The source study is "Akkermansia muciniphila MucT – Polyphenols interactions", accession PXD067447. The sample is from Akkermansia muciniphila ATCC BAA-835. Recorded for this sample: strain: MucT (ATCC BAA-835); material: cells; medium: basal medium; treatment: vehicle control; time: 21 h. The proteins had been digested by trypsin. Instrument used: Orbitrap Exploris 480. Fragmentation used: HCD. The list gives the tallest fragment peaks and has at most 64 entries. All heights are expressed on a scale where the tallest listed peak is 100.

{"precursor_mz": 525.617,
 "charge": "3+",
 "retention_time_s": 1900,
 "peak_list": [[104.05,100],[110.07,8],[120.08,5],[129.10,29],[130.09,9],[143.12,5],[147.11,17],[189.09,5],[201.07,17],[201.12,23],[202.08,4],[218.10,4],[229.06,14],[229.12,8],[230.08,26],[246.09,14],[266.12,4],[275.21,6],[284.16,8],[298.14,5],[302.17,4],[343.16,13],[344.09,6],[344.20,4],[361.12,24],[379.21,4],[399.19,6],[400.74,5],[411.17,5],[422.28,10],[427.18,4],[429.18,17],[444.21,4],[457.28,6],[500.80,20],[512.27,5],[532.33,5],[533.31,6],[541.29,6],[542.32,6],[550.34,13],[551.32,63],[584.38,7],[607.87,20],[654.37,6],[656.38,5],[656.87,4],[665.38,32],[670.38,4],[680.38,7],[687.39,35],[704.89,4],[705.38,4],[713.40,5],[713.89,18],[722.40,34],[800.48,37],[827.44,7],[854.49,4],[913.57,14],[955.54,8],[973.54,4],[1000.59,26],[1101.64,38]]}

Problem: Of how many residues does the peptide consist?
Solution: 13 residues.

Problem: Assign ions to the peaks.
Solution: 104.05 = immonium M, 110.07 = immonium H, 120.08 = immonium F, 129.10 = y1-H2O, 130.09 = y1-NH3, 147.11 = y1, 189.09 = TS internal, 201.12 = SI internal, 202.08 = ND-CO internal, 218.10 = a2, 229.06 = b2-NH3, 229.12 = DI internal, 230.08 = ND internal, 246.09 = b2, 266.12 = HQ internal, 275.21 = y2, 284.16 = ITS-H2O internal, 302.17 = ITS internal, 343.16 = NDI internal, 344.09 = b3-NH3, 344.20 = y5²⁺, 361.12 = b3, 379.21 = LHQ internal, 400.74 = y6²⁺, 422.28 = y3, 444.21 = NDIT internal, 457.28 = y7²⁺, 500.80 = y8²⁺, 532.33 = y4-H2O, 533.31 = y4-NH3, 541.29 = HQFK internal, 542.32 = y9-H2O²⁺, 550.34 = y4, 551.32 = y9²⁺, 607.87 = y10²⁺, 656.38 = y11-H2O²⁺, 656.87 = y11-NH3²⁺, 665.38 = y11²⁺, 687.39 = y5, 713.40 = y12-H2O²⁺, 713.89 = y12-NH3²⁺, 722.40 = y12²⁺, 800.48 = y6, 913.57 = y7, 1000.59 = y8, 1101.64 = y9

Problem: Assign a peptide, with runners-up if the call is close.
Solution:
#1 MNDITSILHQFKK, 0.99